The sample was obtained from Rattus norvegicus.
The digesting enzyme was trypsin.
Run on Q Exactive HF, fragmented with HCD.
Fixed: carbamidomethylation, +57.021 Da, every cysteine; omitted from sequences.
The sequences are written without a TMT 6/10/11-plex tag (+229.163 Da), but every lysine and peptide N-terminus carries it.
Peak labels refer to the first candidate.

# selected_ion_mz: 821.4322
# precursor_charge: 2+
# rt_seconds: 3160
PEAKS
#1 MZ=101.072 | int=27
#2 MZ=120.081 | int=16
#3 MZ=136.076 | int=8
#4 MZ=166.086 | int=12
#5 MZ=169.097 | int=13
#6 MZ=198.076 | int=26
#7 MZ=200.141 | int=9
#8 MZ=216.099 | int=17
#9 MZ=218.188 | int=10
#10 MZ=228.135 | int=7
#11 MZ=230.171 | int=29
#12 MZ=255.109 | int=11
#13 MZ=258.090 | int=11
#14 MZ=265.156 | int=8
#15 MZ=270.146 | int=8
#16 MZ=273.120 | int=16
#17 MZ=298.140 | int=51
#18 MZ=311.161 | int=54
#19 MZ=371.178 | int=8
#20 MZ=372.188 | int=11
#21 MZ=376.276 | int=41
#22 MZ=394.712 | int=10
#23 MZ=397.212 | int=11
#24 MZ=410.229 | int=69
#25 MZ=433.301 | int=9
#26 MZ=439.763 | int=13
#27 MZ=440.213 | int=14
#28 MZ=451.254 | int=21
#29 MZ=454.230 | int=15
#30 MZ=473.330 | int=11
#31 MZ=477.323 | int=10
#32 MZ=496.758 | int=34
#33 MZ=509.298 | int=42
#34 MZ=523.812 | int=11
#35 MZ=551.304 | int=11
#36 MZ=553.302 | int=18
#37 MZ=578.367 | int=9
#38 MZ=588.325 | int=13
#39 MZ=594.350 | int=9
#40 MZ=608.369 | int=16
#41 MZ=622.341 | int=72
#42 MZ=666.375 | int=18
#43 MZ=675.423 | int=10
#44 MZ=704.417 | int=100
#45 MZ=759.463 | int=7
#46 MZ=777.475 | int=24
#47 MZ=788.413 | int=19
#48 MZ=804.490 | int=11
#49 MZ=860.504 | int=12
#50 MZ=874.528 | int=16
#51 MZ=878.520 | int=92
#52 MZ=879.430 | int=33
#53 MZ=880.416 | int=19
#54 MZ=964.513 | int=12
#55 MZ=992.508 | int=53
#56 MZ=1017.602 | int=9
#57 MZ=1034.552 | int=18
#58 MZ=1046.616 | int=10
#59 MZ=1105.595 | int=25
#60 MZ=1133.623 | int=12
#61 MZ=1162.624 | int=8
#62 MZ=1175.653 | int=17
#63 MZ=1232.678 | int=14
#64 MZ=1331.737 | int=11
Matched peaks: 166.086: y1 | 265.156: y2 | 551.304: b3 | 622.341: b4 | 879.430: b6 | 992.508: b7 | 1105.595: b8 | 1162.624: b9 | 594.350: a4 | 964.513: a7 | 101.072: imm. Q | 120.081: imm. F | 230.171: tag ion
Peptide: FSSAPCLLGSQVF (99%)
Mods: only the fixed ones
Chemical formula: C72[13C]4H117N16[15N]O21S
Precursor mass error: +3.9 ppm
Explained intensity: 23%
Bond coverage: 8 of 12
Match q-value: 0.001
Taxon: Rattus norvegicus
Neutral mass: 1640.850 Da
Residues whose order the peaks leave open: F1-S3, P5-C6, S10-Q11